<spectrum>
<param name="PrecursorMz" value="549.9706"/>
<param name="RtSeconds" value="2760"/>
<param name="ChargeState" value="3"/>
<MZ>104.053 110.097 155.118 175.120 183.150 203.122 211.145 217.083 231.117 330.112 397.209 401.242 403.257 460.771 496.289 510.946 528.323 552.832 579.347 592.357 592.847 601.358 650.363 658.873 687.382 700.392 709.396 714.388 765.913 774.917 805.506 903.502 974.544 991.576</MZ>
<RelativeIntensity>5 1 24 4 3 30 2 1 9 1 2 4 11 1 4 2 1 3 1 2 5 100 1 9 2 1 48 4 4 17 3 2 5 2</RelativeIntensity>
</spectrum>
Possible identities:
1. VMTDPIADFLTRIR: 99%
Modified residues: none
Elemental formula: C73H122N20O21S
Precursor mass error: +5.2 ppm
Annotation:
104.05 → imm M
175.12 → y1+
183.15 → internal PI-CO
203.12 → a2+
211.15 → internal PI
217.08 → internal TD
231.12 → b2+
397.21 → internal DPIA
403.26 → y6++
460.77 → y7++
496.29 → y8++
528.32 → y4-NH3+
552.83 → y9++
592.36 → y10-H2O++
592.85 → y10-NH3++
601.36 → y10++
650.36 → y11-NH3++
658.87 → y11++
700.39 → y12-H2O++
709.40 → y12++
765.91 → y13-H2O++
774.92 → y13++
805.51 → y6+
903.50 → y7-NH3+
974.54 → y8-NH3+
991.58 → y8+

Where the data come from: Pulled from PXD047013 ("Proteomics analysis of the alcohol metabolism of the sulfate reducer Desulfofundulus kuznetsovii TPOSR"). In terms of species, the sample is from Desulfofundulus sp. TPOSR. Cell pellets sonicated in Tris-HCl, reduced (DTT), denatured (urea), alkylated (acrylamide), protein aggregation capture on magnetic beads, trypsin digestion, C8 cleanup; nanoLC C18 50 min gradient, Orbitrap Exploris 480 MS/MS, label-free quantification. Recorded for this sample: strain: TPOSR (DSM 110707); genome: GCF_011393055.1; material: cells; treatment: lactate (20 mM) as electron donor; time: mid-exponential phase. Digestion of the proteins employed trypsin. Setup: Orbitrap Exploris 480, HCD.